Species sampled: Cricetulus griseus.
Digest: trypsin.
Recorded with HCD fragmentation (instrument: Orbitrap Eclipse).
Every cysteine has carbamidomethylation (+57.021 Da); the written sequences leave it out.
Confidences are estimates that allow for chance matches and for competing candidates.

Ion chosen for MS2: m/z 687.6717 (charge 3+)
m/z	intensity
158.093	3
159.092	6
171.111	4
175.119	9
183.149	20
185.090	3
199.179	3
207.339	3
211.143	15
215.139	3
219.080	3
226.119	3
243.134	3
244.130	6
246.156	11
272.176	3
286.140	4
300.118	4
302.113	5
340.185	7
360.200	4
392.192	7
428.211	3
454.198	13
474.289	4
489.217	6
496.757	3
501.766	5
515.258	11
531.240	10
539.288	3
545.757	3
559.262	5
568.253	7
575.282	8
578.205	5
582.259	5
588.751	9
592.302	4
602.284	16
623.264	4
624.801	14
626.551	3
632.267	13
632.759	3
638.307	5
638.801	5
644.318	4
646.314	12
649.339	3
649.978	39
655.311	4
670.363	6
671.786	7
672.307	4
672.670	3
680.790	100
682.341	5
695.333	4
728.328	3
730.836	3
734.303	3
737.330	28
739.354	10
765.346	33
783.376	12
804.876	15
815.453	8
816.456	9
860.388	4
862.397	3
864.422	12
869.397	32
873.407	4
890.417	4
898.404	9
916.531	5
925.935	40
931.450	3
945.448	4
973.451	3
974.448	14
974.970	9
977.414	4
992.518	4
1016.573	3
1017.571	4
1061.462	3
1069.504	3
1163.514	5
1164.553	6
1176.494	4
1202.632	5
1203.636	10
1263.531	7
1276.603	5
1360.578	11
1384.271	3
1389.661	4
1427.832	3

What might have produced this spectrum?
1. LPLEMNAQGDKVYSPAGDR, 0.99

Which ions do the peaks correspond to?
y1 +R at 175.119, y5 at 515.258, y6 +S at 602.284, y7 +Y at 765.346, y8 +V at 864.422, y9 +K at 992.518, y9^2 at 496.757, y11 +GD at 1164.553, y13^2 +AQ at 682.341, y14^2 +N at 739.354, y15^2 +M at 804.876, y16^2 +E at 869.397, y17^2 +L at 925.935, y18^2 +P at 974.448, y18^3 at 649.978, b2 +LP at 211.143, b10 at 1069.504, y1-NH3 at 158.093, y10-NH3^2 at 545.757, y12-NH3^2 at 638.307, y14-NH3^2 at 730.836, y16-H2O^2 at 860.388, a2 at 183.149, int PAG at 226.119, int PLE at 340.185
Probable co-eluting peptide: MDKEETKDWILPSDYDHAEAEAR, charge 4, m/z 688.06; its peaks: y2 at 246.156, y6 at 646.314, b6 at 734.303, y7 at 783.376, b7 at 862.397, y8 at 898.404, y9 at 1061.462, y10 at 1176.494, y12 at 1360.578, b11 at 1389.661